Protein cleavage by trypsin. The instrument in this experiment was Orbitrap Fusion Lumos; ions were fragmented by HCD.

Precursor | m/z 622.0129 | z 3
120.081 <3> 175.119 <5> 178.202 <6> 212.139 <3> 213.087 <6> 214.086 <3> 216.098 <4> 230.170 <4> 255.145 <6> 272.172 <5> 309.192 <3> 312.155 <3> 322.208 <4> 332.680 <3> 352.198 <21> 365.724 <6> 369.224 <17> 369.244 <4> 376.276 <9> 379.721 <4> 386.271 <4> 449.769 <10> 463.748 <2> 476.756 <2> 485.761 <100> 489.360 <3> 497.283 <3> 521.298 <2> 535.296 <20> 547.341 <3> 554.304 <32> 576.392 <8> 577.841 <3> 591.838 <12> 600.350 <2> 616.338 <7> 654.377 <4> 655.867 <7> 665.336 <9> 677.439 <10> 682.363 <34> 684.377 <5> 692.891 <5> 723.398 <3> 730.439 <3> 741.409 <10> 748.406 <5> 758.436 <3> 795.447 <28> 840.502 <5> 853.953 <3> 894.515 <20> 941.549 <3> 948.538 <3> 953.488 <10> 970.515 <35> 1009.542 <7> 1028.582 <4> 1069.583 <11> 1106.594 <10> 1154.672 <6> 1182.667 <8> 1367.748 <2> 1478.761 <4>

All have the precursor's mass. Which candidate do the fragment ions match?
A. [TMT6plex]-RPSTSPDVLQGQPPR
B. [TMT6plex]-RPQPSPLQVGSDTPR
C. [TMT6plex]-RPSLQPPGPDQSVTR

[TMT6plex]-RPSTSPDVLQGQPPR, listed as A. In terms of matched b and y ions, the counts are 24 for A, 6 for B and 3 for C.

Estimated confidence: secure
Peak labels: y1+ = 175.12 | int. PD = 213.09 | cleaved tag = 230.17 | y2-NH3+ = 255.15 | y2+ = 272.17 | int. PDV = 312.16 | y3-NH3+ = 352.20 | y3+ = 369.22 | b5++ = 379.72 | b1+ = 386.27 | b7-H2O++ = 476.76 | b7++ = 485.76 | y4+ = 497.28 | b8++ = 535.30 | y5+ = 554.30 | b9++ = 591.84 | precursor-NH3+++ = 616.34 | b4-NH3+ = 654.38 | b10++ = 655.87 | y6-NH3+ = 665.34 | y6+ = 682.36 | b11++ = 684.38 | a5+ = 730.44 | b5-NH3+ = 741.41 | b12++ = 748.41 | b5+ = 758.44 | y7+ = 795.45 | y8+ = 894.52 | b7-NH3+ = 953.49 | b7+ = 970.52 | y9+ = 1009.54 | b8+ = 1069.58 | y10+ = 1106.59 | a9+ = 1154.67 | b9+ = 1182.67 | b11+ = 1367.75 | y14+ = 1478.76